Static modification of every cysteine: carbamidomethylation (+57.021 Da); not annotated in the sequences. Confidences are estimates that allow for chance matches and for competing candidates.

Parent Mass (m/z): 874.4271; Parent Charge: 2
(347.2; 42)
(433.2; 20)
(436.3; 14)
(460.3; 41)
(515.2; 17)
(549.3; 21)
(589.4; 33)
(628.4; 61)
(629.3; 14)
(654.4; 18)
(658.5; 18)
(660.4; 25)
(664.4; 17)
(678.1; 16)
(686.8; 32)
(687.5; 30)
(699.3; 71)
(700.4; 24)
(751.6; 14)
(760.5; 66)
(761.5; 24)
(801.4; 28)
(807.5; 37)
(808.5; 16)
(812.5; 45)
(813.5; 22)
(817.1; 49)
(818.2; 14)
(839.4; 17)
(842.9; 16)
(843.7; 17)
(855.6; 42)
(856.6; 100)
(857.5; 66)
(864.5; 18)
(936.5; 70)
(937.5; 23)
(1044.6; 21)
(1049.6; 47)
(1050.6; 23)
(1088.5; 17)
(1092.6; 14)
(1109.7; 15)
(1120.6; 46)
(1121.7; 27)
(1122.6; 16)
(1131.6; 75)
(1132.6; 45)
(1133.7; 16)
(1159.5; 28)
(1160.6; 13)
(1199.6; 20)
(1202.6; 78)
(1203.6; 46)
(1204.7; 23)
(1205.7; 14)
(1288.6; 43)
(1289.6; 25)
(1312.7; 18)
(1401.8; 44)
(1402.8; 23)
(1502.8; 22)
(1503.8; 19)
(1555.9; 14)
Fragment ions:
| m/z | ion |
|---|---|
| 347.2 | y3 +TAR |
| 460.3 | y4 +L |
| 589.4 | y5 +E |
| 660.4 | y6 +A |
| 807.5 | y7 +M[+15.9949] |
| 936.5 | y8 +E |
| 1049.6 | y9 +L |
| 1120.6 | y10 +A |
| 515.2 | b4 |
| 628.4 | b5 +L |
| 699.3 | b6 +A |
| 812.5 | b7 +L |
| 1088.5 | b9 +EM[+15.9949] |
| 1159.5 | b10 +A |
| 1288.6 | b11 +E |
| 1401.8 | b12 +L |
| 1502.8 | b13 +T |
| 629.3 | b5 M+1 |
| 700.4 | b6 M+1 |
| 808.5 | y7 M+1 |
| 813.5 | b7 M+1 |
| 937.5 | y8 M+1 |
| 1050.6 | y9 M+1 |
| 1121.7 | y10 M+1 |
| 1160.6 | b10 M+1 |
| 1289.6 | b11 M+1 |
| 1402.8 | b12 M+1 |
| 1503.8 | b13 M+1 |
Interpretation: [+27.9949]-TQEQLALEM[+15.9949]AELTAR
Reliability: good
PTMs: formylation on the N-terminus and oxidation on M9 | Monoisotopic mass: 1746.8458 Da | Intensity explained: 46% | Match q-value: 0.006 | Protein's organism: Homo sapiens | Order taken from the database: T1-Q4, A14-R15

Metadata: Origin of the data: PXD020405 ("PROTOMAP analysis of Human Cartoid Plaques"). The material is from Homo sapiens. The study compares the proteome of ruptured (ulcerated) regions of human carotid atherosclerotic plaques with stable plaque tissue from the same specimens, using the PROTOMAP approach. Experimental condition: material: carotid atherosclerotic plaque tissue; clinical group: carotid atherosclerosis; method: SDS-PAGE in-gel tryptic digest, label-free LC-MS/MS; fraction: gel band 7. Peptides were produced with trypsin as the protease. Fragmentation by CID. The fragment scans are low resolution (about ±0.5 m/z).